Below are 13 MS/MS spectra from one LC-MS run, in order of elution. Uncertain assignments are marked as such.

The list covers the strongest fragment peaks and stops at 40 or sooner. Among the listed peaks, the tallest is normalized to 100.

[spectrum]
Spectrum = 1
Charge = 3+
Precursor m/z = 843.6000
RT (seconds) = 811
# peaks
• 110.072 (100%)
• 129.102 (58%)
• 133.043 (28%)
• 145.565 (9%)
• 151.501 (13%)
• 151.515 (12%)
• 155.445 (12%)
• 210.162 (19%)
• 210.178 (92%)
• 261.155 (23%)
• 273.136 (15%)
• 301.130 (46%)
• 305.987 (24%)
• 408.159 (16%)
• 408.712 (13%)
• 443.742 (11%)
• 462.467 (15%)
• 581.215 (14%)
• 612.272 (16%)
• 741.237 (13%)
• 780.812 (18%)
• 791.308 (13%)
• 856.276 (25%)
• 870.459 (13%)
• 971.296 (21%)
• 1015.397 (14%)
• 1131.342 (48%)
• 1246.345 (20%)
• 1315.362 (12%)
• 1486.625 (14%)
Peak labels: -
Best candidate: not identified

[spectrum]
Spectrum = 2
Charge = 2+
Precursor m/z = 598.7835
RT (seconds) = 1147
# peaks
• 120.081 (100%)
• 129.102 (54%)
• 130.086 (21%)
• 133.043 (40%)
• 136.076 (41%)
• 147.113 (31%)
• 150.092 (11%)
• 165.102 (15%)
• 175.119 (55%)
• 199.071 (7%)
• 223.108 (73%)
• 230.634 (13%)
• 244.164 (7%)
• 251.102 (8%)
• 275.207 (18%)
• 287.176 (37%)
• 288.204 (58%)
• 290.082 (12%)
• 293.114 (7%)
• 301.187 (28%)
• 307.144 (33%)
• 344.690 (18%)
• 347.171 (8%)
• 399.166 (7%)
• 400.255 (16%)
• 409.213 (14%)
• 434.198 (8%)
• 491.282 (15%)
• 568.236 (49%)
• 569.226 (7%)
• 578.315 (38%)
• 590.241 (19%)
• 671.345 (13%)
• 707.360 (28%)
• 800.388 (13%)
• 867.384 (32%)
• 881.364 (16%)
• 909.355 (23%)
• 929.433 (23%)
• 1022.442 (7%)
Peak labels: 136.08 immonium Y, 175.12 y1, 223.11 a2, 251.10 b2, 287.18 y4(2+), 288.20 y2, 344.69 y5(2+), 409.21 y6(2+), 671.35 y5-17, 800.39 y6-17, 881.36 a7, 909.36 b7, 929.43 y7-17, 1022.44 b8
Best candidate: SYEEDRELR (prob. 90%)
PTMs: none | Matched intensity: 39% | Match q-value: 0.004

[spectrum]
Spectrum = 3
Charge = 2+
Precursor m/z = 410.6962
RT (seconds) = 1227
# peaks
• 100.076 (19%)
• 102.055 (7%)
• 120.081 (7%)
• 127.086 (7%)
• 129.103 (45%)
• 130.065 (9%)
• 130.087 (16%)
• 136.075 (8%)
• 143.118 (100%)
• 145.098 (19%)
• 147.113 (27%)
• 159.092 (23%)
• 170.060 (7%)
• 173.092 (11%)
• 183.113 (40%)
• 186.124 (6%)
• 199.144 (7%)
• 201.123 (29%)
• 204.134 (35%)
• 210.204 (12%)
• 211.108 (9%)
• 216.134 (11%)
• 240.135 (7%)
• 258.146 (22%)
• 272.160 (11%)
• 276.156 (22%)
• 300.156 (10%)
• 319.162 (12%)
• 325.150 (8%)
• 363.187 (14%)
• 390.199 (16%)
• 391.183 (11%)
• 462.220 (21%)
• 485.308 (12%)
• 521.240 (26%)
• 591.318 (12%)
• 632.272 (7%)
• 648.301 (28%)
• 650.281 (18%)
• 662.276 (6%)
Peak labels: 102.06 immonium E, 129.10 y1-18, 130.09 y1-17, 145.10 a2, 147.11 y1, 159.09 immonium W, 173.09 b2, 258.15 y2-18, 276.16 y2, 391.18 y3, 462.22 y4, 648.30 y5
Best candidate: ATWADEK (prob. 95%)
PTMs: none | Matched intensity: 35% | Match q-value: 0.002

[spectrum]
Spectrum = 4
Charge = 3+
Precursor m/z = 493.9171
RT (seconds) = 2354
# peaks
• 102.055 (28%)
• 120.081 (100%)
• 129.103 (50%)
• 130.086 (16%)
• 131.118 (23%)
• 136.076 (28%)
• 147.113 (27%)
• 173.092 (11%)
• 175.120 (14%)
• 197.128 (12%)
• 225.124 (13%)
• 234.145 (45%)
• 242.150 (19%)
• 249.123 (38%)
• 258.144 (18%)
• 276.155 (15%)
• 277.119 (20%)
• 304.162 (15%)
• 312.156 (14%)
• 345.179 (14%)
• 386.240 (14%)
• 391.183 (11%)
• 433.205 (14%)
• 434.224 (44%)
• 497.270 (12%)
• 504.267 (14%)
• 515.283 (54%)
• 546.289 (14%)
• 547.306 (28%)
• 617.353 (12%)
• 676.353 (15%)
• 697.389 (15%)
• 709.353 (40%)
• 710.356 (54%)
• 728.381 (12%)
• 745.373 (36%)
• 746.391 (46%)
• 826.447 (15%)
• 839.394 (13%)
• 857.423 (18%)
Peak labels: -
Best candidate: unknown

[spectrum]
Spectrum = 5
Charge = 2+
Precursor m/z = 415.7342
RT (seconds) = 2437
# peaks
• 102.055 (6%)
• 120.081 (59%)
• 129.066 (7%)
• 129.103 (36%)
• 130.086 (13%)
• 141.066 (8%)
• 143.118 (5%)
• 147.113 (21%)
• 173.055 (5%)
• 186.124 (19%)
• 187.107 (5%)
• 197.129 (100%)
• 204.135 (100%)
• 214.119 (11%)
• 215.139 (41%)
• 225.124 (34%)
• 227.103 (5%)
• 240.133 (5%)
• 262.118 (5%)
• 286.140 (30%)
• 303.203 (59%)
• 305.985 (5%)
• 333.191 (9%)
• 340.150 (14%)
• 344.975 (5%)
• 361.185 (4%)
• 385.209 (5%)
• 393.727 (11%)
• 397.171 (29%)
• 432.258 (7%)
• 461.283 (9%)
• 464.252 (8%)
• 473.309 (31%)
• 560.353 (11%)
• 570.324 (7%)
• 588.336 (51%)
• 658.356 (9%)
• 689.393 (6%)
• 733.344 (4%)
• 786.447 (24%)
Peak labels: 102.06 a1, 129.10 y1-18, 130.09 y1-17, 147.11 y1, 173.06 int DG, 186.12 y2-18, 187.11 y2-17, 204.14 y2, 215.14 a2, 225.12 b2-18, 286.14 int LDG, 303.20 y3, 340.15 b3-18, 385.21 int DGLV, 397.17 b4-18, 473.31 y5, 570.32 y6-18, 588.34 y6
Best candidate: ELDGLVGK (prob. 95%)
PTMs: none | Matched intensity: 61% | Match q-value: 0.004

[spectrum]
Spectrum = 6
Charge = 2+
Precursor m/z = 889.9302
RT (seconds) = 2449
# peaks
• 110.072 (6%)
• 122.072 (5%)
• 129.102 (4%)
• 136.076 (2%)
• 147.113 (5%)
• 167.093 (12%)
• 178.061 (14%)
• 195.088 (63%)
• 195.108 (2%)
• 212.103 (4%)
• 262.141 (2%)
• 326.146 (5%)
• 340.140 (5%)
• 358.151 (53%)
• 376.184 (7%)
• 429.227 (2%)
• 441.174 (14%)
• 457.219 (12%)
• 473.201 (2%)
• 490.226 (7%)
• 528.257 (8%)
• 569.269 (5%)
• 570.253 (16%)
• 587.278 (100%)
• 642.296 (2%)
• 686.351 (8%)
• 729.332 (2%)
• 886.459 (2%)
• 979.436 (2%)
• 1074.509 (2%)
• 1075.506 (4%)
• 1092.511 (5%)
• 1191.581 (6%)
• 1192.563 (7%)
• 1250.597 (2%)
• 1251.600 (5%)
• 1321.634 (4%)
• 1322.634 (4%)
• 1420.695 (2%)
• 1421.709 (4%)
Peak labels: -
Best candidate: no confident match

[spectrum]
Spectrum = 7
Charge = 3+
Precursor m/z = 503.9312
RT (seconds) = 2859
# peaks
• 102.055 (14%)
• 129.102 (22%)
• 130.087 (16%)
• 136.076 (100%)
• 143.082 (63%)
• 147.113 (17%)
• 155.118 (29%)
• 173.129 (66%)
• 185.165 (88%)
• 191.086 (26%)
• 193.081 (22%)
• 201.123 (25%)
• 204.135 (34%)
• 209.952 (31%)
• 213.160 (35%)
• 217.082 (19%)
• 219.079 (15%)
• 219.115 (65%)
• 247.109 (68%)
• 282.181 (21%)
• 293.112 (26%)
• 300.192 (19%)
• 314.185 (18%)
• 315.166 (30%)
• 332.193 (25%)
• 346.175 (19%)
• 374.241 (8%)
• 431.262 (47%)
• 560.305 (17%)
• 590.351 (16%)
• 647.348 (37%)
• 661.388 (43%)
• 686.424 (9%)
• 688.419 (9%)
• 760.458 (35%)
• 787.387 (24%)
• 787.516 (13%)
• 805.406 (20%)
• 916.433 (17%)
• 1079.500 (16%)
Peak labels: -
Best candidate: none found

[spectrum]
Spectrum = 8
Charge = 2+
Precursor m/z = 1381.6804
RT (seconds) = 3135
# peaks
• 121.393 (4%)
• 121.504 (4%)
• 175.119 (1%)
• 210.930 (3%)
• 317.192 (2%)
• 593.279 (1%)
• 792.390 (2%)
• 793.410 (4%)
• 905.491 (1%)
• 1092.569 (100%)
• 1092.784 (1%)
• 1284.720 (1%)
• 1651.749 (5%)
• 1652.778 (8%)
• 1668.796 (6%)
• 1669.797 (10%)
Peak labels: -
Best candidate: none found

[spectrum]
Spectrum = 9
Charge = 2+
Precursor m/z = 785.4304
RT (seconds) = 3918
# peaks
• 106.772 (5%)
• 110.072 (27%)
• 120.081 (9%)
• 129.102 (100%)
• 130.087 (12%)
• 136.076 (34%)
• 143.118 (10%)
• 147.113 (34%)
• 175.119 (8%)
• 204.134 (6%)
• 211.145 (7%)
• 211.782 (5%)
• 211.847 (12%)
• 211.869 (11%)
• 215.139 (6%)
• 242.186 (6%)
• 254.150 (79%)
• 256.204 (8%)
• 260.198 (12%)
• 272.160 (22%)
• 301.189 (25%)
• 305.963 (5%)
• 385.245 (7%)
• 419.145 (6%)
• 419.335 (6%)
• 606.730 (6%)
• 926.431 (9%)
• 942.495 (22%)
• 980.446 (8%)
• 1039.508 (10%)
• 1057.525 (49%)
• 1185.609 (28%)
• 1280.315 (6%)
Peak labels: 129.10 y1-18, 130.09 y1-17, 136.08 immonium Y, 147.11 y1, 215.14 int TL, 242.19 y2-18, 254.15 b3-18, 260.20 y2, 272.16 b3, 385.25 b4, 942.50 y8, 1039.51 y9-18, 1057.53 y9, 1185.61 y10
Best candidate: GTLIKDGYGYLEIK (prob. 90%)
PTMs: none | Matched intensity: 70% | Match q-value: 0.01

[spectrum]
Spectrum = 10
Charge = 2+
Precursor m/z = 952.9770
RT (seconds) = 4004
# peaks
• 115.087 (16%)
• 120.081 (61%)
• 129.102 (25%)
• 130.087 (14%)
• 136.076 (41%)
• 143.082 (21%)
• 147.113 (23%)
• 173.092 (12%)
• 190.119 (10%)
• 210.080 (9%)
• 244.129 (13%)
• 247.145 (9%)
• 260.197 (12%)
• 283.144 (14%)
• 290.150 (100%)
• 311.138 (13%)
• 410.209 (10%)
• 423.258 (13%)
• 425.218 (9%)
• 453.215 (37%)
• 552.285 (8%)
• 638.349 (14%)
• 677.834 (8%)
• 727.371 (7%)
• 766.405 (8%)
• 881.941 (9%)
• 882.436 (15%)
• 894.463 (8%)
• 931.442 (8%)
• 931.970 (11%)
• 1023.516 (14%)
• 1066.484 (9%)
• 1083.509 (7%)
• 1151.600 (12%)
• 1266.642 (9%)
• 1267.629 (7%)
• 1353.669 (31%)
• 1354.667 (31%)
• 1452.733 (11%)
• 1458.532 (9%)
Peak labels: -
Best candidate: not identified

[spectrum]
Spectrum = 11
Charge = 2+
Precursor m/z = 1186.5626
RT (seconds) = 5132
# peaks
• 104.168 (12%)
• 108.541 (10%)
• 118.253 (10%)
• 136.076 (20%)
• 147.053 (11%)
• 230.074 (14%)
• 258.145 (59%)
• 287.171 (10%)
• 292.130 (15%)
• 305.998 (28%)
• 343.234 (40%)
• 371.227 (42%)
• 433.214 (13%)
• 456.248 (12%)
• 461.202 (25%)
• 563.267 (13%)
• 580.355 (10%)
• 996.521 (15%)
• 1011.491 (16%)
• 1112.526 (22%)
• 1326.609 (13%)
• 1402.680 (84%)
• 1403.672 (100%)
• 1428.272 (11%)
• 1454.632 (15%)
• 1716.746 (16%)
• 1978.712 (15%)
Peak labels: 136.08 immonium Y, 258.15 b3, 343.23 a4, 371.23 b4, 563.27 y5, 1011.49 y9, 1112.53 y10, 1716.75 y15
Best candidate: SLGLITADC[Carbamidomethyl]DDVTYTALDEATK (prob. 90%)
PTMs: carbamidomethylation on C9 | Matched intensity: 35% | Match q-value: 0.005

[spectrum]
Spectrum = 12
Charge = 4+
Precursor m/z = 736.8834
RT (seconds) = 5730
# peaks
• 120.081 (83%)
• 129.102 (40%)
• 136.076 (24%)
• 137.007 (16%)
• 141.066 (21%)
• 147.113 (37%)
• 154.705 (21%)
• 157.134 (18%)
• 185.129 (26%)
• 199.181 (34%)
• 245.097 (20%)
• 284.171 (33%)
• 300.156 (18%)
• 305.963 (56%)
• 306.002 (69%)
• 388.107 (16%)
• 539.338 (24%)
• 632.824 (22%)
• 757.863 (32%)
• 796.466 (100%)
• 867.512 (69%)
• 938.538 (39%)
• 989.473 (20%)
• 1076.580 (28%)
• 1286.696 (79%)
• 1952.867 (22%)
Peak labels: -
Best candidate: no confident match

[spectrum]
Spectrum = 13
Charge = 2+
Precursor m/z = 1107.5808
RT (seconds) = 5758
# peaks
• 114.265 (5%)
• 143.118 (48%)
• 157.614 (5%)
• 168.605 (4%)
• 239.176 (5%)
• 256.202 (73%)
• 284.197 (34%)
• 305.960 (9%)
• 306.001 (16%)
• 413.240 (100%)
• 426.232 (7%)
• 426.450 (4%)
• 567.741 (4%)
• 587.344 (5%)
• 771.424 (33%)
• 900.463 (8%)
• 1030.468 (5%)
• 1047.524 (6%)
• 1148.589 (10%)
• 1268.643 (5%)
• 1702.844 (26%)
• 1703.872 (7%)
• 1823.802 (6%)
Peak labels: -
Best candidate: not identified

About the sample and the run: The biological source of the sample is Clostridioides difficile 630. Sample conditions: strain: 630; material: spores; extract: total spore proteins, urea 8 M. The proteins were cleaved with trypsin. Spectra from Q Exactive HF, fragmentation method HCD.